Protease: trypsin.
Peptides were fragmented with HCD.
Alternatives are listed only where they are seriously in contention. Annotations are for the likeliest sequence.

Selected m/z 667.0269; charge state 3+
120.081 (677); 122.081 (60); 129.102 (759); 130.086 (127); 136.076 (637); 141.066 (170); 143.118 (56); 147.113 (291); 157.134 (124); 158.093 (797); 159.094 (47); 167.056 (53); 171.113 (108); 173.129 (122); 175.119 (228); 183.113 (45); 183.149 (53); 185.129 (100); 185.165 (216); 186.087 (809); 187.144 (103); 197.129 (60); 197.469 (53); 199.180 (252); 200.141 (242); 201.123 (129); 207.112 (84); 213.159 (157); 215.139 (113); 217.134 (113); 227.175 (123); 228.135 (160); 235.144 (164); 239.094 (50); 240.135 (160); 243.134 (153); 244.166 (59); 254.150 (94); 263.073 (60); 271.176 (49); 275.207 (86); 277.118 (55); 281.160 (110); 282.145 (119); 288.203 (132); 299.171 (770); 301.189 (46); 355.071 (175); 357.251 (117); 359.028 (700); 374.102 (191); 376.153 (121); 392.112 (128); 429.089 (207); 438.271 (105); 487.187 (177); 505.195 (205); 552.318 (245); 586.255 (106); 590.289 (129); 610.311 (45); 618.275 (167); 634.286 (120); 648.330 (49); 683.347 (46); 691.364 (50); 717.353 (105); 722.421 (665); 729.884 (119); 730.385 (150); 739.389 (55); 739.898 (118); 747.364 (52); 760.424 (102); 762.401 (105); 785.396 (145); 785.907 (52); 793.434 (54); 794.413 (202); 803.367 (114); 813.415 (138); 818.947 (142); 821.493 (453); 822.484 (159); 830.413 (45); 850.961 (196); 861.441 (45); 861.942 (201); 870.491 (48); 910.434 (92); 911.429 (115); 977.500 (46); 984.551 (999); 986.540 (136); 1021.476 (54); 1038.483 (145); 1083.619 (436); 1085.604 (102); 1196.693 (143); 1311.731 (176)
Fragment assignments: 147.113 y1+, 275.207 y2+, 438.271 y3+, 552.318 y4+, 722.421 y6+, 821.493 y7+, 984.551 y8+, 1083.619 y9+, 1196.693 y10+, 1311.731 y11+, 729.884 y12++, 794.413 y13++, 850.961 y14++, 186.087 b2+, 299.171 b3+, 803.367 b7+, 129.102 y1-H2O+, 130.086 y1-NH3+, 785.396 y13-H2O++, 818.947 y14-CH4SO++, 281.160 b3-H2O+, 282.145 b3-NH3+, 158.093 a2+, 271.176 a3+, 143.118 internal GI-CO, 157.134 internal AI-CO, 171.113 internal GI, 185.129 internal AI, 185.165 internal LV-CO, 199.180 internal II-CO, 200.141 internal IN-CO, 213.159 internal LV, 215.139 internal IE-CO, 227.175 internal II, 228.135 internal IN, 243.134 internal IE, 374.102 internal EM[Oxidation]D-H2O, 376.153 internal M[Oxidation]DL, 392.112 internal EM[Oxidation]D, 505.195 internal IEM[Oxidation]D, 136.076 Imm-Y, 159.094 a2+ iso1, 730.385 y12++ iso1
Match: NAIIEM[Oxidation]DLVYVGINYKK
Probability: 99%
Next best: none
Mods: oxidation on M6 | Mass error: +4.6 ppm | Explained intensity: 62% | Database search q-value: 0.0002